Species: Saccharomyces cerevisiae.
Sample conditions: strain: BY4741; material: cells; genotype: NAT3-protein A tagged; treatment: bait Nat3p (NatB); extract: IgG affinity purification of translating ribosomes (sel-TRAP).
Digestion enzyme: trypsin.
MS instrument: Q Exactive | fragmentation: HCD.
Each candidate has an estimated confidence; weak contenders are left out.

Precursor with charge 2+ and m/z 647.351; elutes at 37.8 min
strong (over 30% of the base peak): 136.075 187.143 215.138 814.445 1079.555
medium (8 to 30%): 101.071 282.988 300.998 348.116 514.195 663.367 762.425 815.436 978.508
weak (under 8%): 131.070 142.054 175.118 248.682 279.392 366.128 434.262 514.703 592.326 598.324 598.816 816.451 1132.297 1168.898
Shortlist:
- TITSEVAASVTSK: 0.99
Modifications: none
Monoisotopic mass: 1292.6824 Da
Share of listed intensity explained: 50%
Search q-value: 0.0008
Organism: Saccharomyces cerevisiae
Observed mass: 1292.687 Da
Marked peaks:
  187.143 a2
  215.138 b2
  1079.555 y11
  663.367 y7
  762.425 y8
  978.508 y10
  592.326 y6
  434.262 y4